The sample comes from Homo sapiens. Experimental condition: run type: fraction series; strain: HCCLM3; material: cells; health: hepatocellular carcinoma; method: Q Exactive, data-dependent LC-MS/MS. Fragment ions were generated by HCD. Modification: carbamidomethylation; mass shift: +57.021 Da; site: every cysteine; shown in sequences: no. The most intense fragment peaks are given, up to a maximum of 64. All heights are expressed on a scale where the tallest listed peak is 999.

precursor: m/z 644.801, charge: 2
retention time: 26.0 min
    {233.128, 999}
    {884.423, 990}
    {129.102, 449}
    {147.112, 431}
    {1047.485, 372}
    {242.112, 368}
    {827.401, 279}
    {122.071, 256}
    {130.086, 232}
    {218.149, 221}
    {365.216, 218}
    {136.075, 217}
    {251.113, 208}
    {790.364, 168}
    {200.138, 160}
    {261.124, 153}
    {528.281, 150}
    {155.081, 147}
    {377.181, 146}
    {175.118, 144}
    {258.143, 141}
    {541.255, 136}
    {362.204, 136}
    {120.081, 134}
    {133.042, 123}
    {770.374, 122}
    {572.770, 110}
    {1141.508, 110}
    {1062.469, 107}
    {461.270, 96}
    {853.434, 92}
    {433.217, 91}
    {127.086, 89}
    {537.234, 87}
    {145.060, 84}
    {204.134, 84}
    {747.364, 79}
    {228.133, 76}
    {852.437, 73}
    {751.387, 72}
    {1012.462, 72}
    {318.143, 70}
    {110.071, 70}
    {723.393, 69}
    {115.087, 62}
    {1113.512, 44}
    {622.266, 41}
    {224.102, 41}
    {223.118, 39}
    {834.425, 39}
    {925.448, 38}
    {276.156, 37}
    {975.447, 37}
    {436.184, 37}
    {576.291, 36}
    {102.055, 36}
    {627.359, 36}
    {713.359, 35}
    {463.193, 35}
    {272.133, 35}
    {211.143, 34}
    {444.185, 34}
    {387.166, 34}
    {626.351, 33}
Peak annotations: 120.081 imm. F | 127.086 int(GP-CO) | 129.102 y1-H2O | 130.086 y1-NH3 | 136.075 imm. Y | 145.060 b2 | 147.112 y1 | 155.081 int(GP) | 200.138 y2-H2O | 218.149 y2 | 224.102 b3-H2O | 233.128 int(PY-CO) | 242.112 b3 | 261.124 int(PY) | 318.143 int(GPY) | 365.216 y3 | 377.181 y7-NH3++ | 387.166 b4-H2O | 444.185 b5-H2O | 528.281 y4 | 572.770 y11++ | 713.359 y6 | 770.374 y7 | 827.401 y8 | 884.423 y9 | 1047.485 y10
Best hit: SGPYGGGGQYFAK
Confidence in the match: 99%
Could also be: -
Chemical formula: C59H81N15O18 | Calculated monoisotopic mass: 1287.5884 Da | Bonds covered: 10 of 12 | Precursor neutral mass: 1287.587 Da | Residues the ladder does not order: S1-G2, G8-Q9